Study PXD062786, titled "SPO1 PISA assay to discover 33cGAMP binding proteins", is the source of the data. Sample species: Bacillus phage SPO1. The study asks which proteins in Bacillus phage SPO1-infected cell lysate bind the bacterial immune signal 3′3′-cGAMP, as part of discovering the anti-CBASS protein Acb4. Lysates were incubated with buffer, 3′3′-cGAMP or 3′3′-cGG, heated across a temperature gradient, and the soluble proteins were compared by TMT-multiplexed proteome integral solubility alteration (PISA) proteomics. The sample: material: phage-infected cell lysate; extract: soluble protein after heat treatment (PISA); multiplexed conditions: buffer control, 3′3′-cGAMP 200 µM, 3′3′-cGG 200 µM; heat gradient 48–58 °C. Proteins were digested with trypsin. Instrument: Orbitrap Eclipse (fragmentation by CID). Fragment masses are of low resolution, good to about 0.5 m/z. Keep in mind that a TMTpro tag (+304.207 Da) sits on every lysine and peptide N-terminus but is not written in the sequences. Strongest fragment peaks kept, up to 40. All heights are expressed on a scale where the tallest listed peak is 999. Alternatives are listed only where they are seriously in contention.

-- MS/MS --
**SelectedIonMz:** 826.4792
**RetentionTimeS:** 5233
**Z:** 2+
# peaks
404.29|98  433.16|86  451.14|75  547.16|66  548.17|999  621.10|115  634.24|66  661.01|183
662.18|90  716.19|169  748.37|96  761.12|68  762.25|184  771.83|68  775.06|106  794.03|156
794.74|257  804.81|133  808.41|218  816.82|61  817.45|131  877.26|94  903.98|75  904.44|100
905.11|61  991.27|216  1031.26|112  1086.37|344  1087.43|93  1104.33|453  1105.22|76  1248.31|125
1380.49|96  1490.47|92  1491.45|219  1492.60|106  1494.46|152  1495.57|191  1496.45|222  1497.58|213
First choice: QDNIESLPK
ID confidence: near certain, 99%
Lower-ranked matches: nothing close
Calculated monoisotopic mass: 1650.9438 Da
Error: +0.0 ppm
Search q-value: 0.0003
Precursor neutral mass: 1650.944 Da
Order taken from the database: Q1-I4, L7-P8
Marked peaks:
* 548.17 = y2 or b2
* 1104.33 = y7 or b7
* 1086.37 = b7-18
* 991.27 = b6
* 661.01 = y3
* 817.45 = precursor-18^2
* 775.06 = b4
* 904.44 = b5
* 748.37 = y4
* 877.26 = y5
* 1087.43 = b7-18 isotope
* 433.16 = b1 or y1-18
* 451.14 = y1
* 634.24 = a3